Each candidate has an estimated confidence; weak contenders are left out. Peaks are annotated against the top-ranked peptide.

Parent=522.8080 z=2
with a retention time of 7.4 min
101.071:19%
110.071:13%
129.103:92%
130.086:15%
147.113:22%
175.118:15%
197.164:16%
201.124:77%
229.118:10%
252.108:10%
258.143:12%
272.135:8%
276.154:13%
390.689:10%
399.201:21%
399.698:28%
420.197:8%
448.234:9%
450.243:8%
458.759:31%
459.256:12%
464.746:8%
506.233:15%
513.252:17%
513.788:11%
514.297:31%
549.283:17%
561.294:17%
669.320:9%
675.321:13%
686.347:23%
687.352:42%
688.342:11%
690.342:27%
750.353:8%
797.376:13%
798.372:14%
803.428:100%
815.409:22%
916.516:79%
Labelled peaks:
147.113	y1
276.154	y2
561.294	y4
690.342	y5
803.428	y6
916.516	y7
458.759	y7^2
129.103	y1-H2O
130.086	y1-NH3
258.143	y2-H2O
450.243	y7-NH3^2
514.297	p-NH3^2
Proposed sequence: KLLEEREK
Assignment confidence: 99%
Modifications: none
Monoisotopic mass: 1043.5975 Da
Bond coverage: 6 of 7
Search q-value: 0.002
Species: Methanococcus maripaludis
Stretches of unproven order: E5-R6

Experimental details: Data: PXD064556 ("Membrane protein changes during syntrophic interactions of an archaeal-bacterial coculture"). Organisms in this study: Nitratidesulfovibrio vulgaris str. Hildenborough and Methanococcus maripaludis S2. Sample conditions: material: whole cells; medium: CCMA medium, anaerobic, 37 °C; time: stationary phase. Digestion enzyme: trypsin. Mass spectrometer Orbitrap Exploris 480, fragmentation HCD.